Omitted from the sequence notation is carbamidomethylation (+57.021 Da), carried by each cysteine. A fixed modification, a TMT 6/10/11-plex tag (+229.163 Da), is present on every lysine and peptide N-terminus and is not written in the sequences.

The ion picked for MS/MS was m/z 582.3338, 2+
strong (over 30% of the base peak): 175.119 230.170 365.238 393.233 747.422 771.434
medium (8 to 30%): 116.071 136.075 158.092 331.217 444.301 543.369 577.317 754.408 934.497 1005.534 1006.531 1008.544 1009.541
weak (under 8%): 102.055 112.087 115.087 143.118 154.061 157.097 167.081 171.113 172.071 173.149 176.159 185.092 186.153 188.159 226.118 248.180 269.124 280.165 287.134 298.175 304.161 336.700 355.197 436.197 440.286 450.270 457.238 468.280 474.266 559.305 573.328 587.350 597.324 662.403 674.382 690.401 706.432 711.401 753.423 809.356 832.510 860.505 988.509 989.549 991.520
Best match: YPSLGLER (99%)
Modified residues: only the fixed ones
Elemental formula: C50[13C]4H87N12[15N]O15
Theoretical neutral mass: 1162.6549 Da
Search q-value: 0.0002
From protein: Heterochromatin protein 1-binding protein 3 (Hp1bp3, Q3TEA8)
Labelled peaks: 175.119 = y1+, 304.161 = y2+, 474.266 = y4+, 587.350 = y5+, 674.382 = y6+, 771.434 = y7+, 393.233 = b1+, 577.317 = b3+, 690.401 = b4+, 747.422 = b5+, 860.505 = b6+, 989.549 = b7+, 158.092 = y1-NH3+, 287.134 = y2-NH3+, 457.238 = y4-NH3+, 753.423 = y7-H2O+, 754.408 = y7-NH3+, 559.305 = b3-H2O+, 365.238 = a1+, 662.403 = a4+, 832.510 = a6+, 573.328 = parent-H2O++, 143.118 = LG-CO internal, 157.097 = PS-CO internal, 167.081 = PS-H2O internal, 171.113 = LG internal, 185.092 = PS internal, 280.165 = PSL-H2O internal, 298.175 = PSL internal, 355.197 = PSLG internal, 468.280 = PSLGL internal, 597.324 = PSLGLE internal, 102.055 = Imm-E, 112.087 = Imm-R-NH3, 136.075 = Imm-Y, 230.170 = whole tag
Probable co-eluting peptide: TIVYLDGSTQTCR, 3+, precursor 581.64. Ions: 436.197 = y3+, 444.301 = b2+, 543.369 = b3+, 706.432 = b4+, 809.356 = y7+

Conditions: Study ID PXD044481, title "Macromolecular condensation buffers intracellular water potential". The material is from Mus musculus. Peptides were generated by digestion with trypsin. Spectra were recorded on Q Exactive using HCD fragmentation.